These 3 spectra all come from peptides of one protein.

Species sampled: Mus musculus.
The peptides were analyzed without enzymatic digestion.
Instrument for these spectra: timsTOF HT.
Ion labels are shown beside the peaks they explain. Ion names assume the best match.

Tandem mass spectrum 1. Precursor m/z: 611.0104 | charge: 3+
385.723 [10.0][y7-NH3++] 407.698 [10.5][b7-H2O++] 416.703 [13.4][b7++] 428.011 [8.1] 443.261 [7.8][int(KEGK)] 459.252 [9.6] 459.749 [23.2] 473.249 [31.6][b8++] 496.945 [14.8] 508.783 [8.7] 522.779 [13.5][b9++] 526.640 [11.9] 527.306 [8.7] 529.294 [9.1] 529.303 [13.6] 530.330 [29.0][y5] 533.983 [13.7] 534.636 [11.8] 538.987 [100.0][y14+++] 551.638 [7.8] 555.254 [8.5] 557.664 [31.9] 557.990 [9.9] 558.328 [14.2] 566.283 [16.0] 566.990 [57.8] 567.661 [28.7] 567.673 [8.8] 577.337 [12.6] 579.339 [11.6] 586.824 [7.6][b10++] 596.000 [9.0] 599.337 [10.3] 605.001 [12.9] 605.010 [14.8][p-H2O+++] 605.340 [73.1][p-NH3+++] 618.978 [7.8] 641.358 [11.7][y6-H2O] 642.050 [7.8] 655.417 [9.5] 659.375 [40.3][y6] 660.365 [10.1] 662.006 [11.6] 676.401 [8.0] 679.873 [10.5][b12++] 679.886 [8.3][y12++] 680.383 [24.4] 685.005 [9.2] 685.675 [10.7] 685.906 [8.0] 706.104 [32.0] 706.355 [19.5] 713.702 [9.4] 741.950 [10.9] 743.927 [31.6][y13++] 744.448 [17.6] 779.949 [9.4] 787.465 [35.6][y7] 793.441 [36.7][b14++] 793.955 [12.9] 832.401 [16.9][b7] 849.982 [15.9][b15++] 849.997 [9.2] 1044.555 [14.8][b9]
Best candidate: TDKKTEEIVKEGKVLN (confidence 99%)

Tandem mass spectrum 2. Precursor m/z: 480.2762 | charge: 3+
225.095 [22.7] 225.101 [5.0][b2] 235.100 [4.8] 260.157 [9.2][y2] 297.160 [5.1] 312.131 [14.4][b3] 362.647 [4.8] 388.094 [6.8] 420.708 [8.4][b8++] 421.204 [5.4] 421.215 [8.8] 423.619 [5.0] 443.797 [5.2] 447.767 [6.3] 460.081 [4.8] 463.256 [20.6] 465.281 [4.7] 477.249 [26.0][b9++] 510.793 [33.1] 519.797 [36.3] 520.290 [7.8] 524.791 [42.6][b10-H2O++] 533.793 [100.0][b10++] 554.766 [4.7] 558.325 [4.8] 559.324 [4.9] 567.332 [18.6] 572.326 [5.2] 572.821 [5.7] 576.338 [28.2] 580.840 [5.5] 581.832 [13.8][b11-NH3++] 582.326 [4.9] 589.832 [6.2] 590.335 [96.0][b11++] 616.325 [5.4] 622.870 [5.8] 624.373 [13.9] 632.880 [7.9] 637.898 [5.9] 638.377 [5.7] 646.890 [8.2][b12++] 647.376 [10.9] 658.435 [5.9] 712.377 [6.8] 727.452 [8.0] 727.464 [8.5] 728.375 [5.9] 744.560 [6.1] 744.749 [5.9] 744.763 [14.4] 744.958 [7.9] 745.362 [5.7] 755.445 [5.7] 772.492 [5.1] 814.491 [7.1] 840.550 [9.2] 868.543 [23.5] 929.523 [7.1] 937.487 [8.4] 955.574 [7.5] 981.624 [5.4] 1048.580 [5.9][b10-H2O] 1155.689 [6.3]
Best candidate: HSSPAGFRLLLLQ (confidence 99%)

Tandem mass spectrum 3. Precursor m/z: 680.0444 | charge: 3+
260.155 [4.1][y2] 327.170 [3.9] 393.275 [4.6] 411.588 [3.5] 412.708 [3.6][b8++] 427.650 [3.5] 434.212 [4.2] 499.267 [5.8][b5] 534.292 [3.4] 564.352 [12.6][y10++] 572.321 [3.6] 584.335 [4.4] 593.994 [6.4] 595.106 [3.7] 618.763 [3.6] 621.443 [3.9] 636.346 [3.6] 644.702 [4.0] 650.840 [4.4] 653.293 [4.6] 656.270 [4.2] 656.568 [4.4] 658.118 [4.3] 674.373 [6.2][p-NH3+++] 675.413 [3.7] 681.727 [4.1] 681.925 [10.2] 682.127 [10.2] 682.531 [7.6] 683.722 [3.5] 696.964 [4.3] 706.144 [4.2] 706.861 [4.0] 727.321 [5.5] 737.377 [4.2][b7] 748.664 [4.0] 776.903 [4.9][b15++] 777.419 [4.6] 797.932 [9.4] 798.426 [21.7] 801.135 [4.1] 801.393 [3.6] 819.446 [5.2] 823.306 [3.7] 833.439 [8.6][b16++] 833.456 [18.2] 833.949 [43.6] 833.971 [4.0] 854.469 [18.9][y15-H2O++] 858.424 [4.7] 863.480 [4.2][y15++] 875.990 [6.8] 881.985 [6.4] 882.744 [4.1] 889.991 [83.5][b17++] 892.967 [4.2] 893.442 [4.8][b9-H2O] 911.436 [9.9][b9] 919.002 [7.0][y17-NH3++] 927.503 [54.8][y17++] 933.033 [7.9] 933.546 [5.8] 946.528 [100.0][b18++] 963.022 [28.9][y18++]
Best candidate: LAAGWTHSSPAGFRLLLLQ (confidence 99%)

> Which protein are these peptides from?
Acyl-coenzyme A diphosphatase NUDT19 (Nudt19, P11930).

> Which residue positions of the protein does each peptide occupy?
LAAGWTHSSPAGFRLLLLQ (15-33), HSSPAGFRLLLLQ (21-33), TDKKTEEIVKEGKVLN (304-319).

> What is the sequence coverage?
The peptides cover 35 of the 357 residues, i.e. 10%.